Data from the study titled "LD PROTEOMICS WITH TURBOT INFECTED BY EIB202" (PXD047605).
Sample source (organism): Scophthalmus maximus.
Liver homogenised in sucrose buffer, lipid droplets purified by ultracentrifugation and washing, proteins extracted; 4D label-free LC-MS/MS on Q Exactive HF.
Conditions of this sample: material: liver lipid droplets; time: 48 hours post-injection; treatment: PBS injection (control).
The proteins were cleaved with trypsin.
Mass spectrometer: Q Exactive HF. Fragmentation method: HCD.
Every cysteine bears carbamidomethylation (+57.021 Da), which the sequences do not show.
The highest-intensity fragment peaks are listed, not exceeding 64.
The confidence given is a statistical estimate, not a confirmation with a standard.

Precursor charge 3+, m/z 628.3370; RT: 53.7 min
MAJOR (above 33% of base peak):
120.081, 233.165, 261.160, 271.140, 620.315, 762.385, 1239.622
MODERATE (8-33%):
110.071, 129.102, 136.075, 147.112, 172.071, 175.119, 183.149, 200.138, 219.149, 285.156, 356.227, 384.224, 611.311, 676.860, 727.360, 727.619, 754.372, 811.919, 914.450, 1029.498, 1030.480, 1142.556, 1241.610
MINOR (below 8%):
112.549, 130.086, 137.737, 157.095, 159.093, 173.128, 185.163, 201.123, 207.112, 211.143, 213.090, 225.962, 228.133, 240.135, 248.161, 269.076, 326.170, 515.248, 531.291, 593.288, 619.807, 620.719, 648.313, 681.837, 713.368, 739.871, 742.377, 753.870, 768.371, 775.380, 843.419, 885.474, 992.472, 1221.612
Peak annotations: y1 +K (147.112) | y2 +T (248.161) | y6 (742.377) | y7 +T (843.419) | y8 +A (914.450) | y9 +D (1029.498) | y9++ (515.248) | y10 +L (1142.556) | y11 +P (1239.622) | y11++ (620.315) | y12++ +L (676.860) | y14++ +GN (762.385) | y15++ +V (811.919) | y16++ +F (885.474) | b2 +LF (261.160) | b5 +VGN (531.291) | y1-H2O (129.102) | y1-NH3 (130.086) | y11-H2O (1221.612) | y11-H2O++ (611.311) | y14-NH3++ (753.870) | a2 (233.165) | int(GN) (172.071) | int(LP-CO) (183.149) | int(NL-CO) (200.138) | int(LP) (211.143) | int(NL) (228.133) | int(VGN) (271.140) | int(GNL) (285.156) | int(PLD) (326.170) | int(VGNL) (384.224) | imm H (110.071) | imm F (120.081) | y14-NH3++ iso1 (754.372)
Proposed peptide: LFVGNLPLDATHDELTK
ID confidence: 99%
Calculated monoisotopic mass: 1881.9836 Da
Precursor mass error: +2.9 ppm
Bond coverage: 12 of 16
Observed mass: 1881.989 Da